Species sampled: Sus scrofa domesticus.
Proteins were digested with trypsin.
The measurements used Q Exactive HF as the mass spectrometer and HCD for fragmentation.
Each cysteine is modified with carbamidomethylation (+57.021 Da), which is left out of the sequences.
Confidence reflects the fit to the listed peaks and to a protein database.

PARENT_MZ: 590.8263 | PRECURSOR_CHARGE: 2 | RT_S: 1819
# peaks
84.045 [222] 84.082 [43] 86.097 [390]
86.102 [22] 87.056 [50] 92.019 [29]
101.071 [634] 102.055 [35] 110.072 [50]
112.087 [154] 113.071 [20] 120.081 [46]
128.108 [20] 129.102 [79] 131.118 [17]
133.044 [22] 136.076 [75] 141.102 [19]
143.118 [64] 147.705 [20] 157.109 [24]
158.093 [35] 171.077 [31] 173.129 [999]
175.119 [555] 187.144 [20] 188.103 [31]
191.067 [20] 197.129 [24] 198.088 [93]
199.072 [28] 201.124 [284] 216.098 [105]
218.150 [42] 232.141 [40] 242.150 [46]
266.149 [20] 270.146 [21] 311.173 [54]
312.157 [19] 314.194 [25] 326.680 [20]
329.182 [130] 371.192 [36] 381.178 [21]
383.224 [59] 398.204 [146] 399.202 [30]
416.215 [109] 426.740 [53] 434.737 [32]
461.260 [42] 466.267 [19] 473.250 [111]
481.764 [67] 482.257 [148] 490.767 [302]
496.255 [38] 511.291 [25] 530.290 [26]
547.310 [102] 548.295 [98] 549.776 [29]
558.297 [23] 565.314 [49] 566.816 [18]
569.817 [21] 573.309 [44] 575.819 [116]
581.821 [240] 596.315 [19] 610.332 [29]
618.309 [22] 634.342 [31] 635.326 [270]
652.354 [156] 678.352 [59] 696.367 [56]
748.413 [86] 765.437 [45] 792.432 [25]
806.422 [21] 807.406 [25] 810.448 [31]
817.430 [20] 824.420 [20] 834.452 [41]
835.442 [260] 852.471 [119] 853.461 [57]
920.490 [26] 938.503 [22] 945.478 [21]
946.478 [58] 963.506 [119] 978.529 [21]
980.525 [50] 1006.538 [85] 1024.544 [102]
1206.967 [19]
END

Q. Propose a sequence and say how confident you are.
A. SLQSISSFRR
ID confidence: very high

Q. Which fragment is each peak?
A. 173.129 = a2 | 101.071 = immonium Q | 175.119 = y1 | 86.097 = immonium L/I | 490.767 = y8++ | 201.124 = b2 | 635.326 = y5-NH3 | 835.442 = y7-NH3 | 581.821 = precursor-H2O++ | 84.045 = immonium Q-NH3 | 652.354 = y5 | 112.087 = immonium R-NH3 | 482.257 = y8-NH3++ | 398.204 = b4-H2O | 329.182 = b3 | 852.471 = y7 | 963.506 = y8-NH3 | 416.215 = b4 | 216.098 = int. QS | 547.310 = y9++ | 548.295 = y4-NH3 | 198.088 = int. QS-H2O | 748.413 = y6-NH3 | 1006.538 = b9 | 481.764 = y8-H2O++ | 383.224 = y6++ | 311.173 = b3-H2O | 426.740 = y7++ | 980.525 = y8 | 120.081 = immonium F | 242.150 = int. LQ | 765.437 = y6 | 461.260 = y3-NH3 | 834.452 = y7-H2O | 158.093 = y1-NH3 | 188.103 = int. QS-CO | 634.342 = y5-H2O | 314.194 = y2-NH3 | 511.291 = b5-H2O | 157.109 = y1-H2O | 326.680 = y5++ | 312.157 = b3-NH3

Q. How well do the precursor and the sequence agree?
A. Error in ppm: +1.7 (calculated m/z 590.8253).